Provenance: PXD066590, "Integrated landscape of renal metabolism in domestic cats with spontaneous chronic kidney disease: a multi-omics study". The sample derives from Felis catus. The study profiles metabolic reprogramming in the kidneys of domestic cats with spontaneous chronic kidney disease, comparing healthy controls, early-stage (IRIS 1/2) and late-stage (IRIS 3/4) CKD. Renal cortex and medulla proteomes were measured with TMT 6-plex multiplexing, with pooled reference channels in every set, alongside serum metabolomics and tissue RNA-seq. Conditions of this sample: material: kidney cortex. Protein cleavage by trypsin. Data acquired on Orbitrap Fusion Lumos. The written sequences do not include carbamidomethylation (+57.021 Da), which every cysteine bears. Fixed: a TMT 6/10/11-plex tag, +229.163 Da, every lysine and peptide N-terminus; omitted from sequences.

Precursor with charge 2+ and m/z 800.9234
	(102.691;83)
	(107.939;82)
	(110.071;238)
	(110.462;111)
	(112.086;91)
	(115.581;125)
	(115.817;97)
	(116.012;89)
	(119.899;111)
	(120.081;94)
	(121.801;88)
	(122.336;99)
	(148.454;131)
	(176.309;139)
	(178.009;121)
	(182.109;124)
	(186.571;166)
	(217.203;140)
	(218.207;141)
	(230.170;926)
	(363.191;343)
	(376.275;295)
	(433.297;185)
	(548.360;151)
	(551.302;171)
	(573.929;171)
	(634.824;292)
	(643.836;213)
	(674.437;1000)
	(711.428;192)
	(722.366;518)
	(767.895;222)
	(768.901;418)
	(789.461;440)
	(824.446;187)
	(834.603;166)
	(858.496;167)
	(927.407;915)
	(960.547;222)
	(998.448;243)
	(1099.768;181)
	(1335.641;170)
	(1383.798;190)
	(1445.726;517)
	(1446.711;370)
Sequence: GTYTCN(+0.98)AGIGK (0.99)
Mods: deamidation on N6; Precursor mass error: -0.6 ppm; Matched intensity: 38%; Cleavages seen: 6 of 10; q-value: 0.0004; Residues whose order the peaks leave open: G1-Y3, T4-C5, G8-I9
Interpreted peaks: 674.437 -> y5 | 230.170 -> tag ion | 927.407 -> b6 | 789.461 -> y6 | 376.275 -> y1 | 998.448 -> b7 | 433.297 -> y2 | 551.302 -> b3